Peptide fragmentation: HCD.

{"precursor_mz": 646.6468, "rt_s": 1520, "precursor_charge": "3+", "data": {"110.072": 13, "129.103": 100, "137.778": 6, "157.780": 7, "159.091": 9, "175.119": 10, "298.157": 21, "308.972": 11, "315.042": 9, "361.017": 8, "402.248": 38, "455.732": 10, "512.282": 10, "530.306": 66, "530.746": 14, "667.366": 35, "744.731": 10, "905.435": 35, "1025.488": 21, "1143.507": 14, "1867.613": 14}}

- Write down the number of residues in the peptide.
  15 residues in total.

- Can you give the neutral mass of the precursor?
  From (m/z − 1.00728) × 3 we get 1936.919 Da.

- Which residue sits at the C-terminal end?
  Arginine (R).

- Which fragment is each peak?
  175.119 y1, 402.248 y3, 530.306 y4, 667.366 y5, 455.732 y7++, 1025.488 y8, 905.435 y14++, 1143.507 b9, 298.157 b2-NH3, 110.072 Imm-H, 159.091 Imm-W

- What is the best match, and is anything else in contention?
  - KWENQNIDDQHQNLR: 0.99

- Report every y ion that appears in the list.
  y1, y3, y4, y5, y7, y8 and y14.